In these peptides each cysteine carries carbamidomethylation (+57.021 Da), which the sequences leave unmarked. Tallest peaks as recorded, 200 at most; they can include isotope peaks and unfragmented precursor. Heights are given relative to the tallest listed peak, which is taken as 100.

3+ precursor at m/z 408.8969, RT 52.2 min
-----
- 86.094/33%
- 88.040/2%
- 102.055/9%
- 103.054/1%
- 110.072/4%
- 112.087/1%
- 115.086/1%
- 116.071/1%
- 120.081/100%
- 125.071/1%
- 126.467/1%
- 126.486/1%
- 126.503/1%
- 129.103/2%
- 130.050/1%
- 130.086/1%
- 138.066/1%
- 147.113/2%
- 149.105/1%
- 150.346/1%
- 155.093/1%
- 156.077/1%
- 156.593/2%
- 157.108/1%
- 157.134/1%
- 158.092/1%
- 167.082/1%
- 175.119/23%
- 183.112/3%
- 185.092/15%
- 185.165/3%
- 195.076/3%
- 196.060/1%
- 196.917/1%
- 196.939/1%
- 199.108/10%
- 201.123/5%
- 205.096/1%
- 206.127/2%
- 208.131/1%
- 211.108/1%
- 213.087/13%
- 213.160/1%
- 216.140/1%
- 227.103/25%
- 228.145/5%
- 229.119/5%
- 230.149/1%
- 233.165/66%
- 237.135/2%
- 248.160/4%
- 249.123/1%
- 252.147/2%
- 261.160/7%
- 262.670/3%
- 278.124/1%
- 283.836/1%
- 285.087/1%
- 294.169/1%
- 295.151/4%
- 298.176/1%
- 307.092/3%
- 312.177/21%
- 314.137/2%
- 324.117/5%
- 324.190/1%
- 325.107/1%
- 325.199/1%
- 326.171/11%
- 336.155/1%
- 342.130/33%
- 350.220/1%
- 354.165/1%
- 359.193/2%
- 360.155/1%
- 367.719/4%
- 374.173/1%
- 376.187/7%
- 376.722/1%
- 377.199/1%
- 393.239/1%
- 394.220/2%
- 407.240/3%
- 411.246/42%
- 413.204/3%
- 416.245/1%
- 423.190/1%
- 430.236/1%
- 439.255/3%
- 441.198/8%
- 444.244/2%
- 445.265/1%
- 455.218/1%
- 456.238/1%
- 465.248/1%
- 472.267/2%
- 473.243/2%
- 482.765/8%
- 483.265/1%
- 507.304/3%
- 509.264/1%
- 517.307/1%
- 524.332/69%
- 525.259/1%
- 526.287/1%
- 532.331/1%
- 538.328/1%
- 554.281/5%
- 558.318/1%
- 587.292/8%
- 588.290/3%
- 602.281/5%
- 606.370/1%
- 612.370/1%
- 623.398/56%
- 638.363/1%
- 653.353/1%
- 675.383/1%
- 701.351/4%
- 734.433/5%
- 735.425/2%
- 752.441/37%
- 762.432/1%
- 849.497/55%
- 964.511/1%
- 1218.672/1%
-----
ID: FIDPEVLVHR, probability 0.99
Molecular formula: C57H89N15O15 | Monoisotopic mass: 1223.6663 Da | Share of listed intensity explained: 85% | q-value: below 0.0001 | Source protein: Involucrin repeat protein (SMACR_04816, A0A8S8ZXQ8) | Position in protein: 1946-1955 | Order taken from the database: F1-I2
Fragment annotation: imm(D) (88.040), imm(E) (102.055), imm(H) (110.072), imm(R-NH3) (112.087), imm(F) (120.081), y2++ (156.593), y1-H2O (157.108), y1-NH3 (158.092), y1 (175.119), internal DP-CO (185.092), internal VL-CO (185.165), internal PE-CO (199.108), internal ID-CO (201.123), y3++ (206.127), internal DP (213.087), internal VL (213.160), internal PE (227.103), internal ID (229.119), a2 (233.165), internal VH (237.135), b2 (261.160), y4++ (262.670), y7+++ (283.836), y2-H2O (294.169), y2-NH3 (295.151), y2 (312.177), internal DPE-H2O (324.117), internal IDP (326.171), internal DPE (342.130), internal LVH (350.220), y6-H2O++ (367.719), b3 (376.187), y6++ (376.722), y3-H2O (393.239), y3-NH3 (394.220), y3 (411.246), y7-H2O++ (416.245), internal PEVL (439.255), internal DPEV (441.198), b4 (473.243), y8++ (482.765), y8++ M+1 (483.265), y4-NH3 (507.304), y4 (524.332), b5 (602.281), y5-NH3 (606.370), y5 (623.398), internal PEVLVH (675.383), b6 (701.351), y6-H2O (734.433), y6 (752.441), y7 (849.497)

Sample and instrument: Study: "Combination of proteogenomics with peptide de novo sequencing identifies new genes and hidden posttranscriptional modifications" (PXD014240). The sample material stems from Sordaria macrospora. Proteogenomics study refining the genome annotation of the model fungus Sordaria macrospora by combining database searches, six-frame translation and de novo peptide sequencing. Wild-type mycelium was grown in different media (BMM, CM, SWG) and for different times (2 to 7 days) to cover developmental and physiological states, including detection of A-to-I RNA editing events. Mycelium ground in liquid nitrogen, buffer extraction, ethanol precipitation, trypsin or GluC digestion; fractionated peptides on Ultimate 3000 nanoLC with Q Exactive HF, or unfractionated on Orbitrap Fusion Lumos for label-free quantification and PRM; PEAKS searches. Conditions of this sample: strain: R19027 (wild type); genotype: wild type; genome: PRJNA391581; material: mycelium; time: 7 days; medium: BMM liquid medium; method: trypsin digestion, pH 8. For digestion, trypsin was used.